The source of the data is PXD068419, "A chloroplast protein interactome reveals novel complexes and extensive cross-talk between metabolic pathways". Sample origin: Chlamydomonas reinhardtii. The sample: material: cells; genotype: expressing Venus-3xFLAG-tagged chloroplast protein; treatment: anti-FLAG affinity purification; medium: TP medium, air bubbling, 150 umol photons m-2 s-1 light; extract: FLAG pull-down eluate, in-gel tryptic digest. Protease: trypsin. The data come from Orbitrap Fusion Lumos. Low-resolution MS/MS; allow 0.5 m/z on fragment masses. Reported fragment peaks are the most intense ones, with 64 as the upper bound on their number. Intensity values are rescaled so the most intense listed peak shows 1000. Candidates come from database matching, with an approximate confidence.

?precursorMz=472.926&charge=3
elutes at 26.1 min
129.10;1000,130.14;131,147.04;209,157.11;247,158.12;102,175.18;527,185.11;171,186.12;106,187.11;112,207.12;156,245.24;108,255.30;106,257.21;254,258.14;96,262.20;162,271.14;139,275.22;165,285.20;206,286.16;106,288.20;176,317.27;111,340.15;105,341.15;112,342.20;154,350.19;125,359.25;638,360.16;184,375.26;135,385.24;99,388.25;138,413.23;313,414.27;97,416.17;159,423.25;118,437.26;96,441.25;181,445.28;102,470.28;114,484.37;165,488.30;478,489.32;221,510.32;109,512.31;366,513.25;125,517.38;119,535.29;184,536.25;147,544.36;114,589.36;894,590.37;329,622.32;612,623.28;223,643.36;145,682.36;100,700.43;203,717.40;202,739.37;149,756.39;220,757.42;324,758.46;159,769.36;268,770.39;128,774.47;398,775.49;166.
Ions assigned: y1 at 175.18; y2 at 288.20; y3 at 359.25; y4 at 488.30; y5 at 589.36; y6 at 717.40; y7 at 774.47; b3 at 285.20; b6 at 512.31; b7 at 643.36; b8 at 700.43; b13 2+ at 622.32; y1-H2O at 157.11; y2-NH3 at 271.14; y4-H2O at 470.28; b8-H2O at 682.36; a6 at 484.37; y3 13C at 360.16; b6 13C at 513.25; y5 13C at 590.37; y7 13C at 775.49
Sequences that fit:
#1 VKGGGLMGQTEAIR (prob. 99%)
Modified residues: none
Monoisotopic mass: 1415.7555 Da
Intensity explained: 46%
Cleavages seen: 9 of 13
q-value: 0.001
From protein: Small ribosomal subunit protein uS9c (rps9, O20029)